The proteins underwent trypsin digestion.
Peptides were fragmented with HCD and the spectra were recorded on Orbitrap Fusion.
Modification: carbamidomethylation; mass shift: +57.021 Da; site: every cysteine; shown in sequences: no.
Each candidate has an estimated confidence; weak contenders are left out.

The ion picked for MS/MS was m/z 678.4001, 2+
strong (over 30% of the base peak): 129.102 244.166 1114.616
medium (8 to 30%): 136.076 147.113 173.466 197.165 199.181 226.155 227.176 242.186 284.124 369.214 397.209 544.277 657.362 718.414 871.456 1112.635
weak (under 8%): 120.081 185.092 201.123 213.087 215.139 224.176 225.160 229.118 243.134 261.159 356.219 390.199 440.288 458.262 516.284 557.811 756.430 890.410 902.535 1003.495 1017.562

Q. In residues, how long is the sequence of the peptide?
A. The peptide has 12 residues.

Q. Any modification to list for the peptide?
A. No modifications to list.

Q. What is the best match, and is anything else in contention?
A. KLPDAIFIVDPK
Reliability: almost certain

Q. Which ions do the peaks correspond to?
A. 147.11 -> y1 | 244.17 -> y2 | 458.26 -> y4 | 718.41 -> y6 | 902.54 -> y8 | 1017.56 -> y9 | 1114.62 -> y10 | 557.81 -> y10++ | 242.19 -> b2 | 1112.64 -> b10 | 129.10 -> y1-H2O | 226.16 -> y2-H2O | 224.18 -> b2-H2O | 225.16 -> b2-NH3 | 185.09 -> internal-PD-CO | 213.09 -> internal-PD | 261.16 -> internal-IF | 284.12 -> internal-PDA | 397.21 -> internal-LPDA | 544.28 -> internal-PDAIF | 657.36 -> internal-PDAIFI | 120.08 -> immonium F

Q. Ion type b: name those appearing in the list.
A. b2 and b10.

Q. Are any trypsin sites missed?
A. Yes; the enzyme missed 1, after K1.